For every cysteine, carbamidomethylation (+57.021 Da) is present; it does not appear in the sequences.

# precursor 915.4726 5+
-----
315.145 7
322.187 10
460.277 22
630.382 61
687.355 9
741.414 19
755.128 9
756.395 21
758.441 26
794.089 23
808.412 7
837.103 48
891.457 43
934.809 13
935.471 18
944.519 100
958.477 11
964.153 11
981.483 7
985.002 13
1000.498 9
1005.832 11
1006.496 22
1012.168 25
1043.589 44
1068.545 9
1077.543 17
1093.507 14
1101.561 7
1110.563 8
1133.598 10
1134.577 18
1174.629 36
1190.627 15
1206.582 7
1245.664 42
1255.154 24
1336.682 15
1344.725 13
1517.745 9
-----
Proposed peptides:
* AHLEVHYQDLKDKPFFPSLIEYMSSGPVVAMVWQGLDVVK (confidence 90%)
Modified residues: none; Share of listed intensity explained: 52%; Bonds covered: 14 of 39; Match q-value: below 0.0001; Protein match: Nucleoside diphosphate kinase (ndk-1, Q93576); Location: 46-85; Species: Caenorhabditis elegans; Precursor neutral mass: 4572.327 Da; Residues the ladder does not order: A1-L3, E4-H6, Y7-D9, K11-F16, P17-M23, S24-V28, G35-L36, D37-K40
Ion assignments:
- 944.519: y8
- 630.382: y6
- 1043.589: y9
- 1245.664: y11
- 1174.629: y10
- 758.441: y7
- 460.277: y4
- 741.414: y7-NH3
- 1093.507: b9
- 934.809: b23+++
- 1344.725: y12
- 985.002: b16++
- 322.187: b3
- 687.355: b6
- 315.145: int WQ
- 1206.582: b10

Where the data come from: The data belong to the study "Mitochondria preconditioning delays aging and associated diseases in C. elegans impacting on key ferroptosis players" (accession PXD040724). The sample comes from Caenorhabditis elegans. Conditions of this sample: material: whole worms; extract: tryptic digest of worm lysate. Enzyme: trypsin. For these measurements the instrument was Q Exactive.